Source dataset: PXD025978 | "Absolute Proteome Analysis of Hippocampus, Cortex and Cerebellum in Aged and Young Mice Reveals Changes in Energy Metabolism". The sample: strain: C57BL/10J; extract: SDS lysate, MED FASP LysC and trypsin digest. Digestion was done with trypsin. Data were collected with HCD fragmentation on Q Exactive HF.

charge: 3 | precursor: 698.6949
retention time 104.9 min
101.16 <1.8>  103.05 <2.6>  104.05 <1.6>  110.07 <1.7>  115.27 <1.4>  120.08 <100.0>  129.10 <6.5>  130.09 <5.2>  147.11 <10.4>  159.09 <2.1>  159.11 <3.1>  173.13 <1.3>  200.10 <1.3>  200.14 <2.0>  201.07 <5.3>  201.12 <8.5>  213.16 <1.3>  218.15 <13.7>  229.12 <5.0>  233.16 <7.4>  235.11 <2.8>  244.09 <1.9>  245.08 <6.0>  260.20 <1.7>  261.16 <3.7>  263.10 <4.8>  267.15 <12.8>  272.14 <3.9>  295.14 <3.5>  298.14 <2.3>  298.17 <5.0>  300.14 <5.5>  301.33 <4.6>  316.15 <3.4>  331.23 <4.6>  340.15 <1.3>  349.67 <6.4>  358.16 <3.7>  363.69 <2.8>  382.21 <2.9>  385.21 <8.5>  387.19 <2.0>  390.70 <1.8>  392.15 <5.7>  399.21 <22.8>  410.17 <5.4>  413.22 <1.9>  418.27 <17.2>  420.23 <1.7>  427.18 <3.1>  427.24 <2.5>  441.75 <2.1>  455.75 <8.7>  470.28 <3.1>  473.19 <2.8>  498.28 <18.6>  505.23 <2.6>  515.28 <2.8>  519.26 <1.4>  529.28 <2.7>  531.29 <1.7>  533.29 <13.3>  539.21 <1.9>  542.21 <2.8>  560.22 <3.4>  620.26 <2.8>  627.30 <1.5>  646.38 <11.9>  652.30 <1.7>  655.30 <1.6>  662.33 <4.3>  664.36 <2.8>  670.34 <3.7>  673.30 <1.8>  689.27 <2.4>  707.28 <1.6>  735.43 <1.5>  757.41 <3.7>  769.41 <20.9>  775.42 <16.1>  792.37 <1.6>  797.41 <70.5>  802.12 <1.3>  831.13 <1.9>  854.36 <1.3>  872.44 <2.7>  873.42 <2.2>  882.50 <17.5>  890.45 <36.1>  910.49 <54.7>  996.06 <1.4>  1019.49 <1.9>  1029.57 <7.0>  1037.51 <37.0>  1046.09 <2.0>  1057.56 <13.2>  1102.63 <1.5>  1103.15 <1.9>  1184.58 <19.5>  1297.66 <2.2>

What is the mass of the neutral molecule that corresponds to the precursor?
The calculation (m/z − 1.00728) × 3 returns 2093.063 Da.

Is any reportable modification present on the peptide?
No, nothing to report.

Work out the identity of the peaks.
* 147.11 = y1
* 218.15 = y2
* 331.23 = y3
* 418.27 = y4
* 533.29 = y5
* 267.15 = y5^2
* 646.38 = y6
* 775.42 = y7
* 890.45 = y8
* 1037.51 = y9
* 519.26 = y9^2
* 1184.58 = y10
* 1297.66 = y11
* 427.24 = b4
* 498.28 = b5
* 298.17 = b6^2
* 349.67 = b7^2
* 797.41 = b8
* 399.21 = b8^2
* 910.49 = b9
* 455.75 = b9^2
* 1057.56 = b10
* 529.28 = b10^2
* 129.10 = y1-H2O
* 130.09 = y1-NH3
* 200.14 = y2-H2O
* 201.12 = y2-NH3
* 515.28 = y5-H2O
* 757.41 = y7-H2O
* 872.44 = y8-H2O
* 873.42 = y8-NH3
* 390.70 = b8-NH3^2
* 470.28 = a5
* 769.41 = a8
* 882.50 = a9
* 1029.57 = a10
* 200.10 = int(QA)
* 201.07 = int(PC)
* 213.16 = int(VL)
* 229.12 = int(LD)
* 233.16 = int(LF-CO)
* 235.11 = int(FD-CO)
* 245.08 = int(DE)
* 261.16 = int(LF)
* 263.10 = int(FD)
* 295.14 = int(FF)
* 298.14 = int(LDS-H2O)
* 300.14 = int(PCV)
* 316.15 = int(LDS)
* 340.15 = int(DEL-H2O)
* 358.16 = int(DEL)
* 387.19 = int(DSIA)
* 392.15 = int(FDE)
* 410.17 = int(FFD)
* 413.22 = int(PCVL)
* 473.19 = int(DELD)
* 505.23 = int(FDEL)
* 539.21 = int(FFDE)
* 120.08 = imm. F

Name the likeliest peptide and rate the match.
ARQAAPCVLFFDELDSIAK (99%)

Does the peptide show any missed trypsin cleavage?
1, C-terminal to R2.

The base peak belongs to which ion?
Ion: imm. F. m/z: 120.08. Corresponds to the immonium ion of phenylalanine.

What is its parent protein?
Transitional endoplasmic reticulum ATPase (Vcp, Q01853), residues 566 to 584.

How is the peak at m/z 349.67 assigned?
m/z 349.67 is assigned as b7^2, that is, the first 7 residues (ARQAAPC), charge 2+.